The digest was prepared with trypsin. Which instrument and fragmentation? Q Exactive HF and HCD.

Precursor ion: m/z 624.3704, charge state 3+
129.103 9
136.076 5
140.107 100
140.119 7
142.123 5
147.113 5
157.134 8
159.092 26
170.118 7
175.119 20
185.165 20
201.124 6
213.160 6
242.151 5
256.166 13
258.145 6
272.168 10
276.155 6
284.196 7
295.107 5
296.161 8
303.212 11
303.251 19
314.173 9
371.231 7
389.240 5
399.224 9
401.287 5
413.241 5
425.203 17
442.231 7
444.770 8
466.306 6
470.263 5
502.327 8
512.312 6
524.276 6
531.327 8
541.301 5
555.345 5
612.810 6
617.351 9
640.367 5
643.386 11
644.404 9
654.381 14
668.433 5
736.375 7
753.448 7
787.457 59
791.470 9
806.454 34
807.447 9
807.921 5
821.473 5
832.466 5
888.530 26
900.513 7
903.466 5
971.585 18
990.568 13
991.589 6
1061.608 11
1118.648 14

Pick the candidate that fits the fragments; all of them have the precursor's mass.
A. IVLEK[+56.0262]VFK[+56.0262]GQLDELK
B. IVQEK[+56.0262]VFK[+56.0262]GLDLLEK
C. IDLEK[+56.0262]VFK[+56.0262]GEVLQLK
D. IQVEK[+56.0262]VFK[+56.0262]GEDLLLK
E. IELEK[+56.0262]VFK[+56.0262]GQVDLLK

The answer is IVQEK[+56.0262]VFK[+56.0262]GLDLLEK, option B. b and y ions matched to peaks: 5 for A, 13 for B, 2 for C, 10 for D and 2 for E.

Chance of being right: 90%
Assigned peaks: 129.103 is y1-18, 147.113 is y1, 185.165 is a2, 213.160 is b2, 258.145 is y2-18, 276.155 is y2, 371.231 is y3-18, 389.240 is y3, 399.224 is internal GLDL, 413.241 is internal EK[+56.0262]V, 442.231 is internal QEK[+56.0262], 470.263 is b4, 502.327 is y4, 541.301 is internal VQEK[+56.0262], 617.351 is y5, 654.381 is b5, 753.448 is b6, 787.457 is y7, 900.513 is b7, 971.585 is y8, 1118.648 is y9